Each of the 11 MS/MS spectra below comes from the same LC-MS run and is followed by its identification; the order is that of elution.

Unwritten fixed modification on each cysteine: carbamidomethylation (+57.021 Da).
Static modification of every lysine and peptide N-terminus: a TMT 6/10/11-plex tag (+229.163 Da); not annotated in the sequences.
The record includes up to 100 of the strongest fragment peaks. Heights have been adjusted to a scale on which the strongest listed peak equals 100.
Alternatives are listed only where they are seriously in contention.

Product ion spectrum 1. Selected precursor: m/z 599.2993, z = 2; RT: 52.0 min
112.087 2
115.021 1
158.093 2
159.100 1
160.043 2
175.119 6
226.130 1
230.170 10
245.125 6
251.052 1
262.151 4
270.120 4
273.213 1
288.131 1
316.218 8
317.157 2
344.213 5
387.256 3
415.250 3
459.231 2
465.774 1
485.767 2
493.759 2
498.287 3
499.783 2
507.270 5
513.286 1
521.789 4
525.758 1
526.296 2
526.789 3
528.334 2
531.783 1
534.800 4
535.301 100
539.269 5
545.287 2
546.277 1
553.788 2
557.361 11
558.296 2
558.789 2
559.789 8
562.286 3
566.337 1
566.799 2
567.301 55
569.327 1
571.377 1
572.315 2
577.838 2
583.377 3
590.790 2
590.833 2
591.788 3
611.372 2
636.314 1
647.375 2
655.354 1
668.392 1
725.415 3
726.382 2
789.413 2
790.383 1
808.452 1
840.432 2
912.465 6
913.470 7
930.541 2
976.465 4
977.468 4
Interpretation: NAM(+15.99)IGGM(+15.99)SR
Conf.: 90%
Modifications: oxidation on M3 and oxidation on M7; Monoisotopic mass: 1196.5845 Da; Precursor error: -0.4 ppm; Explained intensity: 36%
Identified fragments: 175.119 is y1 | 262.151 is y2 | 636.314 is y6 | 344.213 is b1 | 415.250 is b2 | 562.286 is b3 | 789.413 is b6 | 158.093 is y1-NH3 | 245.125 is y2-NH3 | 459.231 is y5-CH4SO | 572.315 is y6-CH4SO | 790.383 is y8-CH4SO | 498.287 is b3-CH4SO | 611.372 is b4-CH4SO | 668.392 is b5-CH4SO | 725.415 is b6-CH4SO | 316.218 is a1 | 387.256 is a2 | 567.301 is p-CH4SO^2+ | 590.790 is p-NH3^2+ | 112.087 is Imm-R-NH3 | 230.170 is whole tag

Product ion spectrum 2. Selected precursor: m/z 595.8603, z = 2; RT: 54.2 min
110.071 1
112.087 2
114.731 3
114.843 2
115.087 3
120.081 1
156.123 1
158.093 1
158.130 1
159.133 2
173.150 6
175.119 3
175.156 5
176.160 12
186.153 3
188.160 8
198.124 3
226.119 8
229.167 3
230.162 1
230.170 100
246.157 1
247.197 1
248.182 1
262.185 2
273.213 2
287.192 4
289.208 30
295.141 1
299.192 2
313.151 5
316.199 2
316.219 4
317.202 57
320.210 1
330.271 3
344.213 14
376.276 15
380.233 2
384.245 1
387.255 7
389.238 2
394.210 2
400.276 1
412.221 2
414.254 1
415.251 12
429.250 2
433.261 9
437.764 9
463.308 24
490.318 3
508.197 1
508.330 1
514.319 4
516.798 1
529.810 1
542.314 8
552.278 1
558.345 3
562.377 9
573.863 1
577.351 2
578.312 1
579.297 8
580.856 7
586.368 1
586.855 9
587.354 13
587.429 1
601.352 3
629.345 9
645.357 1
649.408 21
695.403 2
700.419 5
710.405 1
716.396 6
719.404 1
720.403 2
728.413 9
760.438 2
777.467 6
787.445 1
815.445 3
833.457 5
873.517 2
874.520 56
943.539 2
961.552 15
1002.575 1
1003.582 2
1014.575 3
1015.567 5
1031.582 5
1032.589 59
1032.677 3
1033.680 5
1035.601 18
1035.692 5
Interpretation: SPQSVSK
Conf.: 99%
Modifications: only the fixed ones; Monoisotopic mass: 1189.7072 Da; Precursor error: -1.0 ppm; Explained intensity: 58%
Identified fragments: 376.276 is y1 | 463.308 is y2 | 562.377 is y3 | 649.408 is y4 | 777.467 is y5 | 389.238 is y5^2+ | 874.520 is y6 | 437.764 is y6^2+ | 317.202 is b1 | 414.254 is b2 | 542.314 is b3 | 629.345 is b4 | 728.413 is b5 | 815.445 is b6 | 316.199 is y4-H2O^2+ | 760.438 is y5-NH3 | 380.233 is y5-H2O^2+ | 429.250 is y6-NH3^2+ | 710.405 is b5-H2O | 289.208 is a1 | 514.319 is a3 | 601.352 is a4 | 700.419 is a5 | 787.445 is a6 | 586.855 is p-H2O^2+ | 198.124 is int(PQ-CO) | 226.119 is int(PQ) | 295.141 is int(PQS-H2O) | 313.151 is int(PQS) | 412.221 is int(PQSV) | 230.170 is whole tag | 587.354 is p-H2O^2+ isotope

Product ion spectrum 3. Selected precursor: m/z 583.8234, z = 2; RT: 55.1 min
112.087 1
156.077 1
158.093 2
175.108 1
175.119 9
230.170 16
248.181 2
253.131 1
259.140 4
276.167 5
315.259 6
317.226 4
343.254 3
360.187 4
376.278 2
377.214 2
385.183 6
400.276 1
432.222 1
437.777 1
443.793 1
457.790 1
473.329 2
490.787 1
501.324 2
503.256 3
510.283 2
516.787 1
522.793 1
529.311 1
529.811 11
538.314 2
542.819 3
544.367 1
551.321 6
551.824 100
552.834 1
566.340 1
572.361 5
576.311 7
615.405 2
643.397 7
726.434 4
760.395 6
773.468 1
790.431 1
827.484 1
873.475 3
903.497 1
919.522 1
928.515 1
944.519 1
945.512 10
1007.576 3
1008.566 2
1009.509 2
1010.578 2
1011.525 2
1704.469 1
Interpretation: LGTAAM(+15.99)TTR
Conf.: 99%
Modifications: oxidation on M6; Monoisotopic mass: 1165.6328 Da; Precursor error: -0.5 ppm; Explained intensity: 67%; Protein: Serine hydroxymethyltransferase (glyA, Q31RK5); Organism: Synechococcus elongatus
Identified fragments: 175.119 is y1 | 276.167 is y2 | 377.214 is y3 | 343.254 is b1 | 400.276 is b2 | 501.324 is b3 | 572.361 is b4 | 643.397 is b5 | 790.431 is b6 | 158.093 is y1-NH3 | 259.140 is y2-NH3 | 360.187 is y3-NH3 | 760.395 is y8-CH4SO | 726.434 is b6-CH4SO | 827.484 is b7-CH4SO | 873.475 is b7-H2O | 315.259 is a1 | 473.329 is a3 | 544.367 is a4 | 615.405 is a5 | 551.824 is p-CH4SO^2+ | 112.087 is Imm-R-NH3 | 230.170 is whole tag

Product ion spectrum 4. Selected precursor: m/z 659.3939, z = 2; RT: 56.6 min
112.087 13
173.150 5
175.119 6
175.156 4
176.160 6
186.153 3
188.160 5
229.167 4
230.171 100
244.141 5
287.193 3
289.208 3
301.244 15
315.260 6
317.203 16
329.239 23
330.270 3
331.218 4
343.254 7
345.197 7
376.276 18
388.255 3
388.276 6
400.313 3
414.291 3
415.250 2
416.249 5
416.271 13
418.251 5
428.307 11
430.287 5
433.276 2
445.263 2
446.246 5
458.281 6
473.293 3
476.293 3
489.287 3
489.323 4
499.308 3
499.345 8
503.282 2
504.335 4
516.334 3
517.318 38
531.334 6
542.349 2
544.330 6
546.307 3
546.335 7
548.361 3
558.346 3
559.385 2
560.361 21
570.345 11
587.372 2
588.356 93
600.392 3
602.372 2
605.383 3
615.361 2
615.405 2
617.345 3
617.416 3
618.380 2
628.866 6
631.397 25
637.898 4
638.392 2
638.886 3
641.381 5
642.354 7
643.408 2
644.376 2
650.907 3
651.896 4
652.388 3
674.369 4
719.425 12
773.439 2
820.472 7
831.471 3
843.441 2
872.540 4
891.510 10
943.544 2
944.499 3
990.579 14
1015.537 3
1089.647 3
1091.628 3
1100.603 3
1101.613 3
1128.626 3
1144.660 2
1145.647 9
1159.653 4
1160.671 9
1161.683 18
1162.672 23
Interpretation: SEPSAAAVK
Conf.: 90%
Modifications: only the fixed ones; Monoisotopic mass: 1316.7706 Da; Precursor error: +2.0 ppm; Explained intensity: 20%
Identified fragments: 376.276 is y1 | 617.416 is y4 | 872.540 is y7 | 317.203 is b1 | 446.246 is b2 | 843.441 is b7 | 600.392 is y4-NH3 | 289.208 is a1 | 418.251 is a2 | 230.171 is whole tag
Likely co-fragmented peptide: VVATGGTQK (2+), giving 428.307 is b2 | 499.345 is b3 | 504.335 is y2 | 605.383 is y3 | 719.425 is y5 | 820.472 is y6 | 891.510 is y7 | 943.544 is b8 | 990.579 is y8

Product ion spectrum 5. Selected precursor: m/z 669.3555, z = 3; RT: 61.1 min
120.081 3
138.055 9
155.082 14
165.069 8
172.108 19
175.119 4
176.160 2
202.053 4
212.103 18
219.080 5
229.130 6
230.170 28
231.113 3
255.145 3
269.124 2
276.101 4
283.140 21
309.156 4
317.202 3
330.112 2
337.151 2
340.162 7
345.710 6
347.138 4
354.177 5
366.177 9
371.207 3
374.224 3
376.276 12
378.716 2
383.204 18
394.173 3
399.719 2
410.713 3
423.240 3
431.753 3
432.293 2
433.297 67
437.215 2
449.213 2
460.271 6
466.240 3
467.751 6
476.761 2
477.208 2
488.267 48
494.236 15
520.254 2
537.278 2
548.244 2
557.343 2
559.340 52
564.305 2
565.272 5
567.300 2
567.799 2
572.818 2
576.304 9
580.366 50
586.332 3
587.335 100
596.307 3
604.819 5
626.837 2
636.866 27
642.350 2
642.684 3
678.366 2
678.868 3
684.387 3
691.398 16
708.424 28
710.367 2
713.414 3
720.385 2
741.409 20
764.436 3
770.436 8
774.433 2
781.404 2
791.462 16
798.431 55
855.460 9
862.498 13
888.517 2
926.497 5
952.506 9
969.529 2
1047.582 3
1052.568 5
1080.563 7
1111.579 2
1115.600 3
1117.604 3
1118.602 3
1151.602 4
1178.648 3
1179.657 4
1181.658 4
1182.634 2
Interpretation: SGNVPGGPGQAM(+15.99)QFGK
Conf.: 99%
Modifications: oxidation on M12; Monoisotopic mass: 2005.0457 Da; Precursor error: -0.5 ppm; Explained intensity: 76%; Protein: ATP-dependent zinc metalloprotease FtsH (ftsH, Q31PP7); Organism: Synechococcus elongatus
Identified fragments: 376.276 is y1 | 433.297 is y2 | 580.366 is y3 | 708.424 is y4 | 855.460 is y5 | 926.497 is y6 | 1111.579 is y8 | 604.819 is y9^2+ | 710.367 is y12^2+ | 317.202 is b1 | 374.224 is b2 | 488.267 is b3 | 587.335 is b4 | 684.387 is b5 | 741.409 is b6 | 798.431 is b7 | 952.506 is b9 | 1080.563 is b10 | 1151.602 is b11 | 691.398 is y4-NH3 | 791.462 is y5-CH4SO | 862.498 is y6-CH4SO | 1047.582 is y8-CH4SO | 572.818 is y9-CH4SO^2+ | 596.307 is y9-NH3^2+ | 678.366 is y12-CH4SO^2+ | 781.404 is b7-NH3 | 460.271 is a3 | 559.340 is a4 | 713.414 is a6 | 770.436 is a7 | 1052.568 is a10 | 155.082 is int(PG) | 212.103 is int(PGG) | 219.080 is int(AM(+15.99)) | 269.124 is int(GGPG) | 276.101 is int(M(+15.99)Q) | 283.140 is int(PGQ) | 309.156 is int(PGGP) | 340.162 is int(GPGQ) | 347.138 is int(QAM(+15.99)) | 354.177 is int(PGQA) | 366.177 is int(PGGPG) | 494.236 is int(PGGPGQ) | 120.081 is Imm-F | 230.170 is whole tag | 678.868 is y12-CH4SO^2+ isotope

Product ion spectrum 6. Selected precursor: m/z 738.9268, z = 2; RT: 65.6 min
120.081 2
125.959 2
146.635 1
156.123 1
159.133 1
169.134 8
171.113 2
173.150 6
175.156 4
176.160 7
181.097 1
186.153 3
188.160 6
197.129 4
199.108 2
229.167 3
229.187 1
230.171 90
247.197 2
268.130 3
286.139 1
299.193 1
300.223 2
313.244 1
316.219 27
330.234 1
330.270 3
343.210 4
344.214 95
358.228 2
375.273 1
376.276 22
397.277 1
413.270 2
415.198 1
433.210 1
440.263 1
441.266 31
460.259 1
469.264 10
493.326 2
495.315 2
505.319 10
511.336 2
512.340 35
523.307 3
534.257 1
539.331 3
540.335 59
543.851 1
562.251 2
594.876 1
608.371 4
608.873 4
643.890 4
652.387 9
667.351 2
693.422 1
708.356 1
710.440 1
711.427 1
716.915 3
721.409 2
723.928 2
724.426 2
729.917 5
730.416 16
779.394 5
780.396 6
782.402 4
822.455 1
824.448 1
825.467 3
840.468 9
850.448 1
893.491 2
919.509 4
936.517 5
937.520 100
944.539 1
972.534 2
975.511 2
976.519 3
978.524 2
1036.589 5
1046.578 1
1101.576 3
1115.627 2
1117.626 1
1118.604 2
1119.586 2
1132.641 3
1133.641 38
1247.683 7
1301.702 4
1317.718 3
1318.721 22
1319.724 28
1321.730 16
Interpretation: NPVPTSFEK
Conf.: 99%
Modifications: only the fixed ones; Monoisotopic mass: 1475.8390 Da; Precursor error: +0.0 ppm; Explained intensity: 74%; Protein: Photosystem I P700 chlorophyll a apoprotein A1 (psaA, Q31LJ0); Organism: Synechococcus elongatus
Identified fragments: 376.276 is y1 | 505.319 is y2 | 652.387 is y3 | 840.468 is y5 | 937.520 is y6 | 469.264 is y6^2+ | 1036.589 is y7 | 1133.641 is y8 | 344.214 is b1 | 441.266 is b2 | 540.335 is b3 | 825.467 is b6 | 972.534 is b7 | 1101.576 is b8 | 822.455 is y5-H2O | 919.509 is y6-H2O | 460.259 is y6-H2O^2+ | 1115.627 is y8-H2O | 523.307 is b3-NH3 | 721.409 is b5-NH3 | 316.219 is a1 | 413.270 is a2 | 512.340 is a3 | 944.539 is a7 | 729.917 is p-H2O^2+ | 730.416 is p-NH3^2+ | 169.134 is int(PV-CO) | 171.113 is int(PT-CO) | 181.097 is int(PT-H2O) | 197.129 is int(PV) | 199.108 is int(PT) | 268.130 is int(PTS-H2O) | 286.139 is int(PTS) | 433.210 is int(PTSF) | 562.251 is int(PTSFE) | 120.081 is Imm-F | 230.171 is whole tag

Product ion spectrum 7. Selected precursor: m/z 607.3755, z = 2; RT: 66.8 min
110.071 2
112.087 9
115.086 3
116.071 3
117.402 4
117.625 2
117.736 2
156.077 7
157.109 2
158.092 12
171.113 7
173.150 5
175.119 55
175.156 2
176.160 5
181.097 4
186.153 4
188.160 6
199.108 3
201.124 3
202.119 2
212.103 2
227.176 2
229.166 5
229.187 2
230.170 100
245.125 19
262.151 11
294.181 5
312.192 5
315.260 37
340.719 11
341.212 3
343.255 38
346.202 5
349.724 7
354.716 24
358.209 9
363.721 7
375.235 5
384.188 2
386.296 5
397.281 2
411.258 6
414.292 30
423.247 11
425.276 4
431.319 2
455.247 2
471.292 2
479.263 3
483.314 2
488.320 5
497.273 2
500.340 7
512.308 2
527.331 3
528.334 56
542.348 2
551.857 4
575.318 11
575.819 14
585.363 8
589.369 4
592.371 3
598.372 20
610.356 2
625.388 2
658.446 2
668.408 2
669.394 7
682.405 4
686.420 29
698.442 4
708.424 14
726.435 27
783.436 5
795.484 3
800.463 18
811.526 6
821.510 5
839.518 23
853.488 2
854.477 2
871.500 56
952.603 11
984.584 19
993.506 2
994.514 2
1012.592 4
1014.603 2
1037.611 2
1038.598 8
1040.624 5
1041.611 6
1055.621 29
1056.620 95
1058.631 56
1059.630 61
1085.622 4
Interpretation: IANPTLLSR
Conf.: 99%
Modifications: only the fixed ones; Monoisotopic mass: 1212.7393 Da; Precursor error: -2.4 ppm; Explained intensity: 58%; Protein: Probable phosphoketolase (Synpcc7942_2080, Q31LF9); Organism: Synechococcus elongatus
Identified fragments: 175.119 is y1 | 262.151 is y2 | 375.235 is y3 | 488.320 is y4 | 589.369 is y5 | 686.420 is y6 | 800.463 is y7 | 871.500 is y8 | 343.255 is b1 | 414.292 is b2 | 528.334 is b3 | 625.388 is b4 | 726.435 is b5 | 839.518 is b6 | 952.603 is b7 | 157.109 is y1-H2O | 158.092 is y1-NH3 | 245.125 is y2-NH3 | 358.209 is y3-NH3 | 471.292 is y4-NH3 | 668.408 is y6-H2O | 669.394 is y6-NH3 | 783.436 is y7-NH3 | 853.488 is y8-H2O | 854.477 is y8-NH3 | 708.424 is b5-H2O | 821.510 is b6-H2O | 315.260 is a1 | 386.296 is a2 | 500.340 is a3 | 698.442 is a5 | 811.526 is a6 | 598.372 is p-H2O^2+ | 171.113 is int(PT-CO) | 181.097 is int(PT-H2O) | 199.108 is int(PT) | 201.124 is int(LS) | 212.103 is int(NP) | 227.176 is int(LL) | 294.181 is int(PTL-H2O) | 312.192 is int(PTL) | 384.188 is int(ANPT) | 425.276 is int(PTLL) | 512.308 is int(PTLLS) | 112.087 is Imm-R-NH3 | 230.170 is whole tag

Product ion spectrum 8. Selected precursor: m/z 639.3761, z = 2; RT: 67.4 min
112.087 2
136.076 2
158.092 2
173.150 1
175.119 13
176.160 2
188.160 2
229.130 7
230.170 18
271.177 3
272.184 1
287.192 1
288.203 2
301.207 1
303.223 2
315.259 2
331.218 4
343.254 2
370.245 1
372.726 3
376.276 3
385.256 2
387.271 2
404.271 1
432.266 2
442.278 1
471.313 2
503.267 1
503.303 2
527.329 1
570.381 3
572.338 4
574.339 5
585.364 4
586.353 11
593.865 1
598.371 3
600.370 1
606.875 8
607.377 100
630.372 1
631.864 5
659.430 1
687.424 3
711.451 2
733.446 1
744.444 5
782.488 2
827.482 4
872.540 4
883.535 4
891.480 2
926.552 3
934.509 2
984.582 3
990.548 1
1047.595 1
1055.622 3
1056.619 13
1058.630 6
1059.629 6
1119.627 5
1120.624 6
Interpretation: TTAALGM(+15.99)VLR
Conf.: 99%
Modifications: oxidation on M7; Monoisotopic mass: 1276.7376 Da; Precursor error: +0.0 ppm; Explained intensity: 61%; Protein: Cob(I)yrinic acid a,c-diamide adenosyltransferase (Synpcc7942_0957, Q31PN2); Organism: Synechococcus elongatus
Identified fragments: 175.119 is y1 | 288.203 is y2 | 387.271 is y3 | 331.218 is b1 | 432.266 is b2 | 503.303 is b3 | 574.339 is b4 | 687.424 is b5 | 744.444 is b6 | 891.480 is b7 | 990.548 is b8 | 158.092 is y1-NH3 | 271.177 is y2-NH3 | 370.245 is y3-NH3 | 527.329 is y5-CH4SO | 711.451 is y7-CH4SO | 782.488 is y8-CH4SO | 883.535 is y9-CH4SO | 827.482 is b7-CH4SO | 926.552 is b8-CH4SO | 303.223 is a1 | 404.271 is a2 | 659.430 is a5 | 607.377 is p-CH4SO^2+ | 630.372 is p-H2O^2+ | 112.087 is Imm-R-NH3 | 230.170 is whole tag | 272.184 is y2-NH3 isotope

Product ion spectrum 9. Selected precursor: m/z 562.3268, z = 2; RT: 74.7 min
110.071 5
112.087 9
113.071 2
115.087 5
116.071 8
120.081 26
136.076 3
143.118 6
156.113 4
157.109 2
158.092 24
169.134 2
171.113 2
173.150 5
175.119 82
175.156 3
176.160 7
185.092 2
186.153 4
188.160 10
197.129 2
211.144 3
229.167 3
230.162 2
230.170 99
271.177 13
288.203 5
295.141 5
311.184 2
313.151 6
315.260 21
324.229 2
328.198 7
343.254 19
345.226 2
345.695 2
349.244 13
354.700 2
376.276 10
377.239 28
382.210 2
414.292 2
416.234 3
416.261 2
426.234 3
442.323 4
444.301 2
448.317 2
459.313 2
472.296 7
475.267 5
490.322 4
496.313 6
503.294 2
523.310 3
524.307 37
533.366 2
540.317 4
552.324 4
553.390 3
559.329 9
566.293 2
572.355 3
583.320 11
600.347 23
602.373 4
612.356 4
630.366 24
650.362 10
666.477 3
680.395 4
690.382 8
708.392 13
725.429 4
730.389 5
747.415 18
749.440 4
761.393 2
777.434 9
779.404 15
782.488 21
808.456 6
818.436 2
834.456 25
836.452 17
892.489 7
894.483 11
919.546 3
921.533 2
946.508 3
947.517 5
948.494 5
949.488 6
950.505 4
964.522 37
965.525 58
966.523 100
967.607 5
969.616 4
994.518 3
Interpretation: FFPSQLR
Conf.: 99%
Modifications: only the fixed ones; Monoisotopic mass: 1122.6389 Da; Precursor error: +0.2 ppm; Explained intensity: 44%; Protein: Blue-copper-protein-like protein (Synpcc7942_2540, Q31K49); Organism: Synechococcus elongatus
Identified fragments: 175.119 is y1 | 288.203 is y2 | 416.261 is y3 | 503.294 is y4 | 600.347 is y5 | 747.415 is y6 | 377.239 is b1 | 524.307 is b2 | 708.392 is b4 | 836.452 is b5 | 157.109 is y1-H2O | 158.092 is y1-NH3 | 271.177 is y2-NH3 | 583.320 is y5-NH3 | 730.389 is y6-NH3 | 690.382 is b4-H2O | 818.436 is b5-H2O | 349.244 is a1 | 496.313 is a2 | 680.395 is a4 | 808.456 is a5 | 295.141 is int(PSQ-H2O) | 313.151 is int(PSQ) | 426.234 is int(PSQL) | 112.087 is Imm-R-NH3 | 120.081 is Imm-F | 230.170 is whole tag

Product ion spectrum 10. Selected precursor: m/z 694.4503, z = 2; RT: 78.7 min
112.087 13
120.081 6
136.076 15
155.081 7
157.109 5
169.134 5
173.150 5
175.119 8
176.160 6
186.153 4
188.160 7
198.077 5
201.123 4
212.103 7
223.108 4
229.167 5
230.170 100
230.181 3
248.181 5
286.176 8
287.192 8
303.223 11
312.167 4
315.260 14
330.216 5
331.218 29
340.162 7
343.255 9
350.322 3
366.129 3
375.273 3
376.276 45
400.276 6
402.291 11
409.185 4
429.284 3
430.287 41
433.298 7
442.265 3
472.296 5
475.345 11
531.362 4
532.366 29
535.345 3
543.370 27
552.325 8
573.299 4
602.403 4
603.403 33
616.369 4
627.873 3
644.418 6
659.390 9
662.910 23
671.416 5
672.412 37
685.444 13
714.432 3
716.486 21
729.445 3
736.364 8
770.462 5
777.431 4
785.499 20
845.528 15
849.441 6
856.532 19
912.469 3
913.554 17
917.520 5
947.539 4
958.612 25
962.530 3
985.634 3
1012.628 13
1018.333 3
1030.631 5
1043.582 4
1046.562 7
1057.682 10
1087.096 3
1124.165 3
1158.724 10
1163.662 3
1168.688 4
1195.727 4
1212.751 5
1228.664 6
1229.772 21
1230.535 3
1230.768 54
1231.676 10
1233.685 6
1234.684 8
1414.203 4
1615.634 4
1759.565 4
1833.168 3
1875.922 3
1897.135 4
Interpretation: TVLELAGVK
Conf.: 99%
Modifications: only the fixed ones; Monoisotopic mass: 1386.8852 Da; Precursor error: +0.6 ppm; Explained intensity: 52%; Protein: Small ribosomal subunit protein uS5 (rpsE, Q31L23); Organism: Synechococcus elongatus
Identified fragments: 376.276 is y1 | 475.345 is y2 | 532.366 is y3 | 603.403 is y4 | 716.486 is y5 | 845.528 is y6 | 958.612 is y7 | 1057.682 is y8 | 331.218 is b1 | 430.287 is b2 | 543.370 is b3 | 672.412 is b4 | 785.499 is b5 | 856.532 is b6 | 913.554 is b7 | 1012.628 is b8 | 303.223 is a1 | 402.291 is a2 | 644.418 is a4 | 685.444 is p-H2O^2+ | 230.170 is whole tag

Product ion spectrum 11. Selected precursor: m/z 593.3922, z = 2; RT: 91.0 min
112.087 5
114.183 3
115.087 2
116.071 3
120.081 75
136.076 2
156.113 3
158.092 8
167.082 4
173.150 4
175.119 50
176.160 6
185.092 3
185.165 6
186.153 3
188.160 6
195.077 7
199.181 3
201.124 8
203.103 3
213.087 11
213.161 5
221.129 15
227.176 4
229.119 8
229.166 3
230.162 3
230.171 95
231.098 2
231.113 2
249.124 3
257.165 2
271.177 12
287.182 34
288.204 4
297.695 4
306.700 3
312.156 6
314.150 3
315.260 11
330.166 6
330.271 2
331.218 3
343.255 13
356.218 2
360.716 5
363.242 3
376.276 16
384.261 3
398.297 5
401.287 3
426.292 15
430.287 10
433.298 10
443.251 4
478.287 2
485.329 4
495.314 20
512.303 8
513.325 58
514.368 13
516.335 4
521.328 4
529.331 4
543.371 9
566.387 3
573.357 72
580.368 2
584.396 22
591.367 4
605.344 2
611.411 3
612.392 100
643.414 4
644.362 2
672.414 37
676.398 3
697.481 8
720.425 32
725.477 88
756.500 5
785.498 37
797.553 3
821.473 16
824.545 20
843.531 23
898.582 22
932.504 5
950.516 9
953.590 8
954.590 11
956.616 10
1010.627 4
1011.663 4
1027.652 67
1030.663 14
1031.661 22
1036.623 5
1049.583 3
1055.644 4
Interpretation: LSIELLLR
Conf.: 99%
Modifications: only the fixed ones; Monoisotopic mass: 1184.7695 Da; Precursor error: +0.3 ppm; Explained intensity: 29%; Protein: DUF3352 domain-containing protein (Synpcc7942_0614, Q31QM3); Organism: Synechococcus elongatus
Identified fragments: 175.119 is y1 | 288.204 is y2 | 401.287 is y3 | 514.368 is y4 | 643.414 is y5 | 756.500 is y6 | 843.531 is y7 | 343.255 is b1 | 430.287 is b2 | 543.371 is b3 | 672.414 is b4 | 785.498 is b5 | 898.582 is b6 | 1011.663 is b7 | 158.092 is y1-NH3 | 271.177 is y2-NH3 | 384.261 is y3-NH3 | 315.260 is a1 | 312.156 is int(SIE-H2O) | 330.166 is int(SIE) | 356.218 is int(IEL) | 443.251 is int(SIEL) | 112.087 is Imm-R-NH3 | 230.171 is whole tag

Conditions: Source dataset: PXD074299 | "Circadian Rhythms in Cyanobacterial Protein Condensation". Taxon: Synechococcus elongatus PCC 7942 = FACHB-805. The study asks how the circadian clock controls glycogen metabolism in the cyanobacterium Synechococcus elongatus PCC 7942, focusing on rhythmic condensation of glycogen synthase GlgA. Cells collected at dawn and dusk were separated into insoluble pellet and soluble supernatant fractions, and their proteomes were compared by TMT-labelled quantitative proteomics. Sample details: strain: PCC 7942; time: dusk; extract: insoluble pellet fraction. Protease for the digest: trypsin. The mass spectrometer used was Orbitrap Fusion Lumos, with HCD as the fragmentation method.